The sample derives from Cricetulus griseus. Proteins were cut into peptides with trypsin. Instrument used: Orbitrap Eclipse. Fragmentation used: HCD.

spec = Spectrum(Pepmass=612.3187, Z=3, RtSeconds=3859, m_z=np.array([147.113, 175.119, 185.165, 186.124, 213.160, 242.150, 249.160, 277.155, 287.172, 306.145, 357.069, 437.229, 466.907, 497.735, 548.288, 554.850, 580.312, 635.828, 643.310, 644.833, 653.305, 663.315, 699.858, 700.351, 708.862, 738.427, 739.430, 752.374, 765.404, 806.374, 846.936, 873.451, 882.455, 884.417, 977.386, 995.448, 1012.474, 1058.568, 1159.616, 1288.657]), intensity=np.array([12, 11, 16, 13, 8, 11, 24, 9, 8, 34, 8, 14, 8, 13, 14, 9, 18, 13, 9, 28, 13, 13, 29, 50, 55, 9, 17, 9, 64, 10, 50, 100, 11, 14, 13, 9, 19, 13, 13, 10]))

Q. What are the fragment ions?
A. 175.119: y1 +R; 548.288: y4 +EML; 663.315: y5 +D; 873.451: y7 +PL; 437.229: y7^2; 1058.568: y9 +GK; 1159.616: y10 +T; 580.312: y10^2; 1288.657: y11 +E; 644.833: y11^2; 765.404: y13^2 +LQ; 846.936: y14^2 +Y; 882.455: y15^2 +A; 306.145: b3 +AAY; 186.124: GK internal; 242.150: LQ internal; 249.160: YL-CO internal; 277.155: YL internal; 287.172: TGK internal

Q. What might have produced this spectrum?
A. AAYLQETGKPLDEMLR
How sure: 99%

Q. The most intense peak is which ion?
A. The peak at m/z 873.451 belongs to y7, i.e. the last 7 residues (PLDEMLR), charge 1+.

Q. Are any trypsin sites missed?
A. Zero missed sites.